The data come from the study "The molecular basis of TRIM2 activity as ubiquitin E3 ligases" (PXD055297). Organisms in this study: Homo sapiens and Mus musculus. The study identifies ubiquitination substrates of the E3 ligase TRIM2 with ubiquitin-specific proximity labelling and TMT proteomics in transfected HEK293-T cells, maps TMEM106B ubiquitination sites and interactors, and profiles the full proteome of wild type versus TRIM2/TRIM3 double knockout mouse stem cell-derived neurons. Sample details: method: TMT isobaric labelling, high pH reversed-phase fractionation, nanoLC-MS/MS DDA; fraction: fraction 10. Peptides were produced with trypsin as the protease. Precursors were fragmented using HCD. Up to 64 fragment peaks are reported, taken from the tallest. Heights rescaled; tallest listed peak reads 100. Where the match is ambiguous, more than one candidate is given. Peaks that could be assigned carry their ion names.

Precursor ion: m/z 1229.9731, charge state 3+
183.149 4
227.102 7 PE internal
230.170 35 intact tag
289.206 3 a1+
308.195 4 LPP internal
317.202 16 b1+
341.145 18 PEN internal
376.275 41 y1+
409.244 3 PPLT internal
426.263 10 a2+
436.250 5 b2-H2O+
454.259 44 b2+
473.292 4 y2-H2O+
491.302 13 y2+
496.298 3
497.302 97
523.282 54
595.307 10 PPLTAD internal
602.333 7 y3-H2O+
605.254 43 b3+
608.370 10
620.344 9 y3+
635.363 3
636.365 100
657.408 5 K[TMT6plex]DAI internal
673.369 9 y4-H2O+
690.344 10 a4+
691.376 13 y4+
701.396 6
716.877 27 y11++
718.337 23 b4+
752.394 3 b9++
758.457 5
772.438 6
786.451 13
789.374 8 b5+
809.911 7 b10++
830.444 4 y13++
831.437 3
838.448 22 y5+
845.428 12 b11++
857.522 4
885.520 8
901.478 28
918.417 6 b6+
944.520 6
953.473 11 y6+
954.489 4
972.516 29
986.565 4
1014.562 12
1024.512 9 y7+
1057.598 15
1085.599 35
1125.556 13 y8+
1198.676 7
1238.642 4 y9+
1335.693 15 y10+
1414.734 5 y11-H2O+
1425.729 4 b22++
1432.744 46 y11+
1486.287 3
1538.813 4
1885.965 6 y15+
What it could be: {"[TMT6plex]-SHC[Trioxidation]IAEVEK[TMT6plex]DAIPENLPPLTADFAEDK[TMT6plex]": "90%"}
Formula: C153[13C]12H262N35[15N]3O54S; Mass error: +0.5 ppm; Matched intensity: 53%; Bond coverage: 22 of 26; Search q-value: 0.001; Protein match: Albumin (ALB, P02769); Stretches of unproven order: V7-K9, P13-E14, N15-L16